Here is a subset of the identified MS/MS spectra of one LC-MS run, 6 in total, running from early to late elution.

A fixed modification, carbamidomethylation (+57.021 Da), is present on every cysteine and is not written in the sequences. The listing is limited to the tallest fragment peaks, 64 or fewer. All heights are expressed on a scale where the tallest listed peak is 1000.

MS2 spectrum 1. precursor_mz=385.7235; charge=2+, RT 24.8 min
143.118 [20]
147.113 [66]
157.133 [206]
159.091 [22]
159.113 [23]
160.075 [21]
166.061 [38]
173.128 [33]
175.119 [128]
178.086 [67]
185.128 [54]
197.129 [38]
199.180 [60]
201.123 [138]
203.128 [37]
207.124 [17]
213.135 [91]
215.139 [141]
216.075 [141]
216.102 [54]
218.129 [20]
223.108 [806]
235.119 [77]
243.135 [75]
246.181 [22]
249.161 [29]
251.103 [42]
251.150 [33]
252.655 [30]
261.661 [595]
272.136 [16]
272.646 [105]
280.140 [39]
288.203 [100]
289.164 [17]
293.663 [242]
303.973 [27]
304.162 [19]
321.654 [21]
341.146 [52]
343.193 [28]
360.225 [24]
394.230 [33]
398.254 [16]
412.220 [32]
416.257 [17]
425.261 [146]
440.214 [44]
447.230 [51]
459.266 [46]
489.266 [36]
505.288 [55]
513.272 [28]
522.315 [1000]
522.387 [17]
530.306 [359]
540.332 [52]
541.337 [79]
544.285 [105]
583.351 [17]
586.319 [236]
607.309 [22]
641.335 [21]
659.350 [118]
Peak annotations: 147.113 y1 | 246.181 y2 | 360.225 y3 | 489.266 y4 | 586.319 y5 | 293.663 y5++ | 185.128 b2 | 607.309 b6-NH3 | 157.133 a2
Leading candidate: ALPENVK (confidence 90%)

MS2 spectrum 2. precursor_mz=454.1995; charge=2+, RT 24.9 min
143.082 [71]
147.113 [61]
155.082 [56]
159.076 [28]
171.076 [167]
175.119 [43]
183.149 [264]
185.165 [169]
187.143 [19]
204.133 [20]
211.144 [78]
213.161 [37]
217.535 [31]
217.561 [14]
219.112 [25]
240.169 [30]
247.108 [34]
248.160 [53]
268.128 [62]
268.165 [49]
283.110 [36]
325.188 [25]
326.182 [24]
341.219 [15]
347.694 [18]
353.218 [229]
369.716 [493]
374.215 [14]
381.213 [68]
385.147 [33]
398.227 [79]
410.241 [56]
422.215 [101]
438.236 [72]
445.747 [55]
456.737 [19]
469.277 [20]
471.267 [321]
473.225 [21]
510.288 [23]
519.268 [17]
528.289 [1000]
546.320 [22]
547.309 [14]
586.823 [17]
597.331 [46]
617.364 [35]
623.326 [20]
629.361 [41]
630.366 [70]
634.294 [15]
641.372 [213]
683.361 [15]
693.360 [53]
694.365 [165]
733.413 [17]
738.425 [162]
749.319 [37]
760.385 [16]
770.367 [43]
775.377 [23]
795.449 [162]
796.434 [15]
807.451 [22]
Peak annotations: 175.119 y1 | 519.268 y4 | 634.294 y5 | 749.319 y6 | 159.076 b2
Leading candidate: SADDSWAR (confidence 90%)

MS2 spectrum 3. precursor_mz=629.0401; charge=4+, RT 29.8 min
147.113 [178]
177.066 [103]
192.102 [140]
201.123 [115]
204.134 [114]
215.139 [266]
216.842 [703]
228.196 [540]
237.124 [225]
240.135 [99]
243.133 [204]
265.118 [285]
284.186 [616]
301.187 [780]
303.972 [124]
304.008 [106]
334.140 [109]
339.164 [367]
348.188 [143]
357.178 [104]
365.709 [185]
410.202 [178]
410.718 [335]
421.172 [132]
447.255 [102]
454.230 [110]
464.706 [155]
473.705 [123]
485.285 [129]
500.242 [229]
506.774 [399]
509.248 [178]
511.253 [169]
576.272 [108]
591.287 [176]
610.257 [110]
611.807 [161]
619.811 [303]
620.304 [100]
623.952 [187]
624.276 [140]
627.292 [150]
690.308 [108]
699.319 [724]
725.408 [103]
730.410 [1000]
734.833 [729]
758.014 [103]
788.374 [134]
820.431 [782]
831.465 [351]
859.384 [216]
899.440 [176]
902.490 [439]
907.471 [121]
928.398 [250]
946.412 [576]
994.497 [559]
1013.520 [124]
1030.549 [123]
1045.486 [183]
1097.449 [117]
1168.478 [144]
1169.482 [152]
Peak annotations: 147.113 y1 | 204.134 y2 | 301.187 y3 | 788.374 y8 | 627.292 y13++ | 699.319 y15++ | 734.833 y16++ | 243.133 b2 | 859.384 b7 | 946.412 b8 | 473.705 b8++ | 1045.486 b9 | 690.308 y15-H2O++ | 511.253 b4-NH3 | 928.398 b8-H2O | 464.706 b8-H2O++ | 215.139 a2
Leading candidate: LEERSEDSVAGSGAEHAASEAEPGK (confidence 90%)
Likely co-fragmented peptide: EVQATPSVVSNK, charge 2, m/z 629.84; its peaks: 348.188 y3 | 357.178 b3 | 447.255 y4 | 730.410 y7 | 902.490 y9 | 1030.549 y10

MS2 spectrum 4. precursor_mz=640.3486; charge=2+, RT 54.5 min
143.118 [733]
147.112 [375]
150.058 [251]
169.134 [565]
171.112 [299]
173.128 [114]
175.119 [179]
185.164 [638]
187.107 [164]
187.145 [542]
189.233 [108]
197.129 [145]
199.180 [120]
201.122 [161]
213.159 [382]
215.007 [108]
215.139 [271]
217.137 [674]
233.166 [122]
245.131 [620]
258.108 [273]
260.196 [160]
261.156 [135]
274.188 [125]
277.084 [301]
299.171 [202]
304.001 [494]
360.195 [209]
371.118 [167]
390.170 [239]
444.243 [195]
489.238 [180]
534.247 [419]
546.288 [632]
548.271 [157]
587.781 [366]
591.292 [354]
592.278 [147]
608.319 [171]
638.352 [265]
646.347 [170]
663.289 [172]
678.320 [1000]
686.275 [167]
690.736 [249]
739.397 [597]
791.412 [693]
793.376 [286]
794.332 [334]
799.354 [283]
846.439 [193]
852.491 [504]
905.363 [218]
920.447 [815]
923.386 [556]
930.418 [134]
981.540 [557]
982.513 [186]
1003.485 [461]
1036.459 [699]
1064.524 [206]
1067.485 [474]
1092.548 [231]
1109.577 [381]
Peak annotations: 147.112 y1 | 260.196 y2 | 638.352 y5 | 739.397 y6 | 1109.577 y9 | 171.112 b2 | 299.171 b3 | 1092.548 y9-NH3 | 546.288 y9-H2O++ | 143.118 a2
Leading candidate: AVQELTNTYLK (confidence 99%)
Likely co-fragmented peptide: LVM[Oxidation]ELSGEMVR, charge 2, m/z 640.32; its peaks: 175.119 y1 | 213.159 b2 | 274.188 y2 | 360.195 b3 | 489.238 b4 | 591.292 y5 | 678.320 y6 | 791.412 y7 | 920.447 y8 | 1067.485 y9

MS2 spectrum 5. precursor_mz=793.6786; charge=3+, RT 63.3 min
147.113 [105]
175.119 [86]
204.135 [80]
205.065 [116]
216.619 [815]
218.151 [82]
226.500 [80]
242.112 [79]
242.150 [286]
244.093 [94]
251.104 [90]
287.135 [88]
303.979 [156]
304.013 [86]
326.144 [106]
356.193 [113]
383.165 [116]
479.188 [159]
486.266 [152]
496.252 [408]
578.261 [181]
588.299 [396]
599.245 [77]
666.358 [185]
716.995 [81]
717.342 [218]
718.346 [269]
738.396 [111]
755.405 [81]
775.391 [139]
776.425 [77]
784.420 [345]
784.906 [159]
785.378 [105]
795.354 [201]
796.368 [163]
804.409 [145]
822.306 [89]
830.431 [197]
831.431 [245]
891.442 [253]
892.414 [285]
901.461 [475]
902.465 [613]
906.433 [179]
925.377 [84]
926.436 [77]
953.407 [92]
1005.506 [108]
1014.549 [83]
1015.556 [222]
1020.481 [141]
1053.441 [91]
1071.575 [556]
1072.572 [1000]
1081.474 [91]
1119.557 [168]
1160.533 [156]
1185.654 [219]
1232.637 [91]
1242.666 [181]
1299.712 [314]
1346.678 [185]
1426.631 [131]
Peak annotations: 147.113 y1 | 204.135 y2 | 479.188 y4 | 578.261 y5 | 906.433 y8 | 1020.481 y9 | 1426.631 y13 | 205.065 b2 | 953.407 b9 | 1081.474 b11 | 822.306 b8-H2O
Leading candidate: M[Oxidation]GSAYQEGLGADYNLSQVCDGK (confidence 90%)

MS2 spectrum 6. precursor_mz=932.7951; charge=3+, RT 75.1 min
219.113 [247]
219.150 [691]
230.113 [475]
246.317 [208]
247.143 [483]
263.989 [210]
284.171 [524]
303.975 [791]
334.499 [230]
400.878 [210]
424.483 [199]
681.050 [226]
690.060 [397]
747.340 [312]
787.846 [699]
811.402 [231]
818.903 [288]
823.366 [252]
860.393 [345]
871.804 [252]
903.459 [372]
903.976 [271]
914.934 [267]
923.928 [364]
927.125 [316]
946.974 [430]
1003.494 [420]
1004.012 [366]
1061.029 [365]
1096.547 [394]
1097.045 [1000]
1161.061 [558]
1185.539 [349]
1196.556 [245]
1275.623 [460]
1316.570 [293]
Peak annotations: 284.171 y2 | 903.459 y16++ | 946.974 y17++ | 1061.029 y19++ | 1096.547 y20++ | 1161.061 y21++ | 1275.623 y23++ | 247.143 b2 | 219.150 a2 | 927.125 prec-NH3+++ | 1097.045 y20++ iso1
Leading candidate: VFTQEADLSGITDDHELEVSQVVHK (confidence 90%)

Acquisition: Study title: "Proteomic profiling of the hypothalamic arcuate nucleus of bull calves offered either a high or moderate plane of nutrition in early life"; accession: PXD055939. The sample is from Bos taurus. Tissue homogenised with beads, protein extracted and digested with the PreOmics iST kit; peptides in 3% acetonitrile/0.1% formic acid analysed by label-free nanoLC-MS/MS on an M-Class UPLC coupled to a Q Exactive HF-X; MaxQuant/Andromeda search. Conditions of this sample: material: hypothalamic arcuate nucleus. Protein cleavage by trypsin. Frag. method: HCD.